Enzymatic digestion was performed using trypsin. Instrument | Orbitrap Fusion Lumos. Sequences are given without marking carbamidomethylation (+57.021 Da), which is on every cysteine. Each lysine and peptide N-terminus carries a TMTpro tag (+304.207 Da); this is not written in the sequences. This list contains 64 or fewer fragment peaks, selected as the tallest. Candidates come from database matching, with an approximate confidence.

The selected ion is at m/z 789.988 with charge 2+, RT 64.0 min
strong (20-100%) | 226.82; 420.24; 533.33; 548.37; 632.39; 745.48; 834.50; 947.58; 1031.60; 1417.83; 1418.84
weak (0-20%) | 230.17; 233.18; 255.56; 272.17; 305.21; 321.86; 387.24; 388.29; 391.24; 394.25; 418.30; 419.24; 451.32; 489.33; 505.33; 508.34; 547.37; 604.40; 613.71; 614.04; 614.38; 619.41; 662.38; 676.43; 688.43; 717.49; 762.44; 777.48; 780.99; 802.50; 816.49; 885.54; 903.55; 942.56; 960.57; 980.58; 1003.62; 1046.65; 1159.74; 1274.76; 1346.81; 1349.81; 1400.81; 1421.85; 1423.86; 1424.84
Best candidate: DLVIGTGAPK
Reliability: almost certain
Mods: only the fixed ones
Calculated mass: 1577.9638 Da
Intensity explained: 72%
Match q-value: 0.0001
Order not fixed by the main ion series: none
Fragment ions: 451.32 y1+ +K | 548.37 y2+ +P | 619.41 y3+ +A | 676.43 y4+ +G | 777.48 y5+ +T | 834.50 y6+ +G | 947.58 y7+ +I | 1046.65 y8+ +V | 1159.74 y9+ +L | 420.24 b1+ +D | 533.33 b2+ +L | 632.39 b3+ +V | 745.48 b4+ +I | 802.50 b5+ +G | 903.55 b6+ +T | 960.57 b7+ +G | 1031.60 b8+ +A | 816.49 y6-H2O+ | 614.38 b3-H2O+ | 885.54 b6-H2O+ | 942.56 b7-H2O+ | 505.33 a2+ | 604.40 a3+ | 1003.62 a8+ | 780.99 parent-H2O++ | 305.21 tag ion